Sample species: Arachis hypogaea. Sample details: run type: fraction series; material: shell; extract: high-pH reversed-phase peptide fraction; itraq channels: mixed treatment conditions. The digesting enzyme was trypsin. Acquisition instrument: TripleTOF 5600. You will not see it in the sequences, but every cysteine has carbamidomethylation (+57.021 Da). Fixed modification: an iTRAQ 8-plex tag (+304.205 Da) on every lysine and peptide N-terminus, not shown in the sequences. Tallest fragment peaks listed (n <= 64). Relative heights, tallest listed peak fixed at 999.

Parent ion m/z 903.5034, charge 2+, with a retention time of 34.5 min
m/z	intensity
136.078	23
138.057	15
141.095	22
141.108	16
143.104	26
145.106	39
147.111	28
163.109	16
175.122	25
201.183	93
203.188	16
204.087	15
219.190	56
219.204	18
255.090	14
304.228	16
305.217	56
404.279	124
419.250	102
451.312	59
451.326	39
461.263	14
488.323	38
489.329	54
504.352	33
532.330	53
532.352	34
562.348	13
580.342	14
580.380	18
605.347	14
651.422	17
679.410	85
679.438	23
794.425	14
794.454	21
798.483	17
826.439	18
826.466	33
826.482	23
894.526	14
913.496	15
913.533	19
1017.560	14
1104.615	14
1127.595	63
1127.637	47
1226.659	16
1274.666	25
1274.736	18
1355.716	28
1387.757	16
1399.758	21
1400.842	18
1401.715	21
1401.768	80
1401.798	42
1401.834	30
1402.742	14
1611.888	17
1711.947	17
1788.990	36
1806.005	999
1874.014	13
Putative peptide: NLFFSVDVEK (99%)
Elemental formula: C70[13C]14H132N18[15N]2O23; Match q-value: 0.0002; Source protein: UDP-glucose 6-dehydrogenase (Ahy_A05g024206, A0A445D5C7); Measured neutral mass: 1804.992 Da
What each peak is: 451.312: y1+, 679.438: y3+, 794.454: y4+, 1127.637: y7+, 1274.666: y8+, 1387.757: y9+, 419.250: b1+, 532.330: b2+, 679.410: b3+, 826.482: b4+, 913.496: b5+, 1127.595: b7+, 1226.659: b8+, 1355.716: b9+, 562.348: y2-H2O+, 504.352: a2+, 651.422: a3+, 894.526: precursor-H2O++, 1806.005: precursor+